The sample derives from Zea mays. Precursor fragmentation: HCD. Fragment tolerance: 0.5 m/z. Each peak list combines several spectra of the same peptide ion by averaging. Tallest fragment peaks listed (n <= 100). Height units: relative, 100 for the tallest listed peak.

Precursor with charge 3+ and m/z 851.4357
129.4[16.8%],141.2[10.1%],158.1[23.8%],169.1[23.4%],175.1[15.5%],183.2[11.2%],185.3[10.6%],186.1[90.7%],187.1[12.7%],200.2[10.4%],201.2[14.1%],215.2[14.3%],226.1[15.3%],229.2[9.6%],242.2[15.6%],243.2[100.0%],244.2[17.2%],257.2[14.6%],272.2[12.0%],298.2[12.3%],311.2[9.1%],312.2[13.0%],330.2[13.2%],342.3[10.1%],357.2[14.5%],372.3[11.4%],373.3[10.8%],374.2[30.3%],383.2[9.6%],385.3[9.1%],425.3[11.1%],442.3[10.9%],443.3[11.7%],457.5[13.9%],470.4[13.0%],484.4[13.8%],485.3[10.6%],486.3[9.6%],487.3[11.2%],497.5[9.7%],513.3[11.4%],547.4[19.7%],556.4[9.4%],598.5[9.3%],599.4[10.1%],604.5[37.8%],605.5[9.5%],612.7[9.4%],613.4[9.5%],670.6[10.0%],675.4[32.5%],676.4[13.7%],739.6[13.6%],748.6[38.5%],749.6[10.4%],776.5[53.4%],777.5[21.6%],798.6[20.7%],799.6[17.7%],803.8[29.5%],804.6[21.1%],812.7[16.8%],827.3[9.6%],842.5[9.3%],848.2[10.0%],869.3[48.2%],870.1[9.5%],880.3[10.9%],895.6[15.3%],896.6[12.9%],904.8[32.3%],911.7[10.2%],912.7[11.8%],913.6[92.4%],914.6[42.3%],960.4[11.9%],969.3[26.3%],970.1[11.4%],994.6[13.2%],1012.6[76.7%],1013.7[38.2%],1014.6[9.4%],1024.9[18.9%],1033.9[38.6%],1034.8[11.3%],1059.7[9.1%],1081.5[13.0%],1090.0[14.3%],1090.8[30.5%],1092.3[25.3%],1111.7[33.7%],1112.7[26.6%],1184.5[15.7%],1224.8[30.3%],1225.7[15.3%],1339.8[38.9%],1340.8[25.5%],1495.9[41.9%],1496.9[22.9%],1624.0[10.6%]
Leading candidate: NAGMLEEALQGVDLVVHTAGPFQR
Assignment confidence: high
Not ruled out: none in contention
Elemental formula: C111H178N32O35S
Theoretical neutral mass: 2551.2853 Da
Intensity explained: 65%
Stretches of unproven order: N1-A2, G11-V12, P21-Q23
Interpreted peaks:
ion	m/z
y1	175.1
y4	547.4
y5	604.5
y6	675.4
y7	776.5
y8	913.6
y8 2+	457.5
y9	1012.6
y10	1111.7
y10 2+	556.4
y11	1224.8
y12	1339.8
y12 2+	670.6
y14	1495.9
y14 2+	748.6
y15	1624.0
y15 2+	812.7
y16 2+	869.3
y17 2+	904.8
y18 2+	969.3
y19 2+	1033.9
y20 2+	1090.0
y22 2+	1184.5
b2	186.1
b3	243.2
b4	374.2
b5	487.3
b2-NH3	169.1
b3-NH3	226.1
b4-NH3	357.2
a3	215.2
a2 or y1-NH3	158.1
b12-H2O 2+ or b6-H2O	598.5
y17-H2O 2+ or y8-H2O	895.6
y9-H2O or b20-H2O 2+	994.6
y5 isotope	605.5
y6 isotope	676.4
y7 isotope	777.5
y8 isotope	914.6
y9 isotope	1013.7
y10 isotope	1112.7
y11 isotope	1225.7
y12 isotope	1340.8
y14 isotope	1496.9